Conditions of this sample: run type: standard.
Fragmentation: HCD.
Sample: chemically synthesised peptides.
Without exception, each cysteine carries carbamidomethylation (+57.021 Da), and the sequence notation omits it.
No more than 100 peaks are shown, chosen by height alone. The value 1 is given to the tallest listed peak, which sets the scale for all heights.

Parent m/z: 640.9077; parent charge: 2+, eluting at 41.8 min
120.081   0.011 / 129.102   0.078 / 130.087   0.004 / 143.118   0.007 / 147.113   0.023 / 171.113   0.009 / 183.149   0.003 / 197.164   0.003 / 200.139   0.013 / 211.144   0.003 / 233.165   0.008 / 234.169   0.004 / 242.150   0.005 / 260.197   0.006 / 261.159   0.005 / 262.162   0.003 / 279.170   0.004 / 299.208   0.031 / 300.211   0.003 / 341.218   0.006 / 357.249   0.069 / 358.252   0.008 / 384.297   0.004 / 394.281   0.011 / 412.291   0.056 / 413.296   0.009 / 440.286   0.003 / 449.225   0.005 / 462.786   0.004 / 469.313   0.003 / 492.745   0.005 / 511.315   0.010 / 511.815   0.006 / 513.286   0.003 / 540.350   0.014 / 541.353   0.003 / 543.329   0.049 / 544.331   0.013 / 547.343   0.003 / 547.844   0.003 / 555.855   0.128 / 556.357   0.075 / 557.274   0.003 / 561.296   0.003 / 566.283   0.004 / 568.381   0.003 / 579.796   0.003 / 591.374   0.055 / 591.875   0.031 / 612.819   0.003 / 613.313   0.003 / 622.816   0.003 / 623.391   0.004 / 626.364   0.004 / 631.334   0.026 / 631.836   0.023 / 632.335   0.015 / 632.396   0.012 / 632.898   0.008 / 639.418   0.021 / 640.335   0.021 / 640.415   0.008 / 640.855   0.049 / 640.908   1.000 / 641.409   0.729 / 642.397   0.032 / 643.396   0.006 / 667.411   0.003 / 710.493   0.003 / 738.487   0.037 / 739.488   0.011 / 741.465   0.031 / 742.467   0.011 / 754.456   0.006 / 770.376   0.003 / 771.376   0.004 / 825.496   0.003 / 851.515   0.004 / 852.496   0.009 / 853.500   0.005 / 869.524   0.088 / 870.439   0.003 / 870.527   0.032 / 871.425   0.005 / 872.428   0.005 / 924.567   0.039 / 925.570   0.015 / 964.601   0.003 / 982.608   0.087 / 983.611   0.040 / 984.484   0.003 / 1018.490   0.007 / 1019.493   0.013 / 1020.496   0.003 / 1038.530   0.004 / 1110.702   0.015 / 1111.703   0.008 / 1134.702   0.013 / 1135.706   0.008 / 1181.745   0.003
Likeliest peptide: VAKIQVVWPIK (99%)
Modified residues: none
Molecular formula: C63H105N15O13
Monoisotopic mass: 1279.8016 Da
Mass error: -0.6 ppm
Intensity explained: 89%
Measured neutral mass: 1279.801 Da
Ions assigned:
y1-H2O 129.102
y1-NH3 130.087
a2 143.118
y1 147.113
b2 171.113
PI-CO internal 183.149
AK internal 200.139
PI internal 211.144
IQ internal 242.150
y2 260.197
b3 299.208
b3+i 300.211
IQV internal 341.218
y3 357.249
y3+i 358.252
a4 384.297
b4-H2O 394.281
b4 412.291
b4+i 413.296
IQVV internal 440.286
b8²⁺ 462.786
KIQV internal 469.313
b9²⁺ 511.315
b9²⁺+i 511.815
QVVW internal 513.286
b5 540.350
b5+i 541.353
y4 543.329
y4+i 544.331
y9-NH3²⁺ 547.343
y9-NH3²⁺+i 547.844
y9²⁺ 555.855
y9²⁺+i 556.357
y10²⁺ 591.374
y10²⁺+i 591.875
p-NH3²⁺ 632.396
p-NH3²⁺+i 632.898
p²⁺ 640.908
p²⁺+i 641.409
a7 710.493
b7 738.487
b7+i 739.488
y6 741.465
y6+i 742.467
y7-NH3 852.496
y7-NH3+i 853.500
y7 869.524
y7+i 870.527
b8 924.567
b8+i 925.570
y8 982.608
y8+i 983.611
y9 1110.702
y9+i 1111.703
b10 1134.702
b10+i 1135.706
y10 1181.745